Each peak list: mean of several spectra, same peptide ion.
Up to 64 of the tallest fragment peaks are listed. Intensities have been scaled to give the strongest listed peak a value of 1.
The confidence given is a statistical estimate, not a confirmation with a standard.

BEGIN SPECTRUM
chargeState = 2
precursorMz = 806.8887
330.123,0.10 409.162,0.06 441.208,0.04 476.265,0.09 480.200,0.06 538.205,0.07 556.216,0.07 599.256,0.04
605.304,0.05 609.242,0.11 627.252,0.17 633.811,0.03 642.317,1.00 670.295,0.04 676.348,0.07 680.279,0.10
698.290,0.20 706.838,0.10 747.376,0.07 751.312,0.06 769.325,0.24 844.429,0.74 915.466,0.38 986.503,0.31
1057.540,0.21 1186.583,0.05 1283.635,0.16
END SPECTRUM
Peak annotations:
m/z 476.27: y4
m/z 605.30: y5 +E
m/z 676.35: y6 +A
m/z 747.38: y7 +A
m/z 844.43: y8 +P
m/z 915.47: y9 +A
m/z 986.50: y10 +A
m/z 1057.54: y11 +A
m/z 1186.58: y12 +E
m/z 1283.64: y13 +P
m/z 642.32: y13(2+)
m/z 706.84: y14(2+) +E
m/z 330.12: b3 +EAE
m/z 556.22: b5 +PE
m/z 627.25: b6 +A
m/z 698.29: b7 +A
m/z 769.33: b8 +A
m/z 633.81: y13-NH3(2+)
m/z 409.16: b4-H2O
m/z 538.21: b5-H2O
m/z 609.24: b6-H2O
m/z 680.28: b7-H2O
m/z 751.31: b8-H2O
m/z 599.26: a6
m/z 670.30: a7
Sequence: EAEPEAAAPAAETEVK
Conf.: almost certain
Modifications: none
Elemental formula: C68H109N17O28
Share of listed intensity explained: 98%

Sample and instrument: The sample was obtained from Zea mays. Dissociation method: CID.